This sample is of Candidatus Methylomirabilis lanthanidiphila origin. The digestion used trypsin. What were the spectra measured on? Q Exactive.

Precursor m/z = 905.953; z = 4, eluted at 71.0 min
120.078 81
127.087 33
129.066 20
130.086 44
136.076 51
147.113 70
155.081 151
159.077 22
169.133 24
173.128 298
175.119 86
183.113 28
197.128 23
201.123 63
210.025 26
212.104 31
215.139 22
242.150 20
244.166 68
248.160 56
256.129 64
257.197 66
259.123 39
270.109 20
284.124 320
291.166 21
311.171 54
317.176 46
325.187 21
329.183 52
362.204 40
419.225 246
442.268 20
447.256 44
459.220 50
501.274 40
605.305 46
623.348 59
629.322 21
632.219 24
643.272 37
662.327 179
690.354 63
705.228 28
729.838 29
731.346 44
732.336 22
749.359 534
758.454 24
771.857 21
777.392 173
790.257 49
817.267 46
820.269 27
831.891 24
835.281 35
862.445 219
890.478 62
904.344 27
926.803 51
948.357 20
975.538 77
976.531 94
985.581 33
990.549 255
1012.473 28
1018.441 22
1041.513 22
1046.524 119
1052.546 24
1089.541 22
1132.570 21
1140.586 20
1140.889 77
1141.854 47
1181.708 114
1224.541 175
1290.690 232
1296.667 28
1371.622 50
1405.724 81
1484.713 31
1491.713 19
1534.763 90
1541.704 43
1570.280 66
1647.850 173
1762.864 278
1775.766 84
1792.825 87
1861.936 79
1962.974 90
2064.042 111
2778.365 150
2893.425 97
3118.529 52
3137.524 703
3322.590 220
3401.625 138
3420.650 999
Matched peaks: 120.078 -> Imm-F, 127.087 -> internal PG-CO, 136.076 -> Imm-Y, 155.081 -> internal PG, 173.128 -> a2, 175.119 -> y1, 183.113 -> b2-H2O, 197.128 -> internal LT-H2O, 201.123 -> b2, 215.139 -> internal LT, 284.124 -> internal PGE, 501.274 -> y4, 643.272 -> internal PGEPFN[Deamidated], 926.803 -> y24^3+, 990.549 -> y8, 1046.524 -> y27^3+, 1089.541 -> y28^3+, 1132.570 -> y20^2+, 1140.889 -> y30^3+, 1290.690 -> y11, 1405.724 -> y12, 1534.763 -> y13, 1647.850 -> y14, 1762.864 -> y15, 1861.936 -> y16, 1962.974 -> y17, 2064.042 -> y18, 2778.365 -> y24, 2893.425 -> y25, 3137.524 -> y27, 3420.650 -> y30
Likeliest peptide: SLPGEPFN[Deamidated]GRDWSLTTVDLEN[Deamidated]KGDAYVRPTQR (fair) or SLPGEPFNGRDWSLTTVDLEN[Deamidated]KGDAYVRPTQR with an M+1 precursor (speculative)
The 1 Da shift has two readings: isotope or deamidation.
Protein: Nitric-oxide reductase (MELA_02434, A0A564ZL33)
Protein's organism: Candidatus Methylomirabilis
Measured neutral mass: 3619.783 Da